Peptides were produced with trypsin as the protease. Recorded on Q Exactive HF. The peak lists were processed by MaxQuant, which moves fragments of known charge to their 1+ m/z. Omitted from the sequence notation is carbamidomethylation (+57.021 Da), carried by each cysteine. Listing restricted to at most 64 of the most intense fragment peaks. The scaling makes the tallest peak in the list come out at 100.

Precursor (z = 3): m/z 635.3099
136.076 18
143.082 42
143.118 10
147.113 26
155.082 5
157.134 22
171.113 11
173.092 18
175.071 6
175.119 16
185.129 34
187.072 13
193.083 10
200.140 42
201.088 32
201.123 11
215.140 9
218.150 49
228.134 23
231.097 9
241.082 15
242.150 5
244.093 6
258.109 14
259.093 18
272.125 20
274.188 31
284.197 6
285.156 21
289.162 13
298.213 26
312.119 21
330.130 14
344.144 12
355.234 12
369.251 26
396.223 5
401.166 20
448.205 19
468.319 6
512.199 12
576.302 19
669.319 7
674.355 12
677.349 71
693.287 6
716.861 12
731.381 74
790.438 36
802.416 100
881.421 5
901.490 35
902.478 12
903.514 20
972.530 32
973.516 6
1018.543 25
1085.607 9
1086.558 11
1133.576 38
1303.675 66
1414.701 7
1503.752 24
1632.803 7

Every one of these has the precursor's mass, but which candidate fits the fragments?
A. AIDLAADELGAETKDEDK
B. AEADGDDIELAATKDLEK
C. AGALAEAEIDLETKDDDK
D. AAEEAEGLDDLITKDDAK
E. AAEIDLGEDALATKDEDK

Answer: D
Matched b and y ions: 2 for A, 4 for B, 1 for C, 17 for D and 5 for E.

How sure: firm, 99%
Peak identities: 147.113 = y1, 218.150 = y2, 448.205 = y4, 576.302 = y5, 677.349 = y6, 790.438 = y7, 903.514 = y8, 1018.543 = y9, 1133.576 = y10, 1303.675 = y12, 716.861 = y13++, 1503.752 = y14, 1632.803 = y15, 881.421 = y16++, 143.082 = b2, 272.125 = b3, 401.166 = b4, 200.140 = y2-H2O, 201.123 = y2-NH3, 1414.701 = y13-H2O, 258.109 = AEG internal, 312.119 = AEE-H2O internal, 330.130 = AEE internal, 344.144 = LDD internal